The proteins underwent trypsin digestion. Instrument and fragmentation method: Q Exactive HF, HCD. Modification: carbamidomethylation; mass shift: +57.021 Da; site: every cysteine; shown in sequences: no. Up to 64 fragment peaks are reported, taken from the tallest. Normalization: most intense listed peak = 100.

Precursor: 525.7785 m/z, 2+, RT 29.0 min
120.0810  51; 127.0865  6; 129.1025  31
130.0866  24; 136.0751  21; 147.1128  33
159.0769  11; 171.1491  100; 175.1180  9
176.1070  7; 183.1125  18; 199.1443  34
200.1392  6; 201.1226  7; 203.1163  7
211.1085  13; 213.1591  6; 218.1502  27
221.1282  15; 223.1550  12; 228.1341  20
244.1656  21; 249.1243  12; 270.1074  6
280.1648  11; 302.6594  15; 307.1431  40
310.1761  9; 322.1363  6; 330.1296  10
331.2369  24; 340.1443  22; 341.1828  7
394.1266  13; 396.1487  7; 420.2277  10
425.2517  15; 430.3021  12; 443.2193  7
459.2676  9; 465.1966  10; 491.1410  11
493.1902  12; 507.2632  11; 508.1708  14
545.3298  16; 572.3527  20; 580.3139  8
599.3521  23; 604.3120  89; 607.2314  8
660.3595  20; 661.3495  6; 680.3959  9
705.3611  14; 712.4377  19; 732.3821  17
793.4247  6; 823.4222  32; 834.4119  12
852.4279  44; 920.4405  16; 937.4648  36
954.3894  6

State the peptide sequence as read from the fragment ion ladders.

The neutral mass calculated from the precursor m/z 525.7785 and charge 2+ is 1049.542 Da.

y ions: C-terminus first, starting mass water plus a proton (19.018):
y1 147.1128: +128.0950 = K
y2 218.1502: +71.0374 = A
y3 331.2369: +113.0867 = L/I
y4 430.3021: +99.0652 = V
y5 545.3298: +115.0277 = D
y6 660.3595: +115.0297 = D
y7 823.4222: +163.0627 = Y
y8 937.4648: +114.0426 = N
From the last y ion to the intact peptide (MH+): 113.08 = L/I

So the match is INYDDVLAK, and its mass works out to 1049.539 Da. The steps do not tell L from I, so the letters chosen there are not shown by the ladders.

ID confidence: 0.99
Fragment annotation: y8 = 937.4648; y1 = 147.1128; y7 = 823.4222; y1-H2O = 129.1025; y2 = 218.1502; y1-NH3 = 130.0866; y3 = 331.2369; imm. Y = 136.0751; y6 = 660.3595; b2 = 228.1341; y8-NH3 = 920.4405; y5 = 545.3298; int NYDD = 508.1708; b2-NH3 = 211.1085; int YDD = 394.1266; int YDDV = 493.1902; y4 = 430.3021; int DDV = 330.1296; y2-NH3 = 201.1226; a2 = 200.1392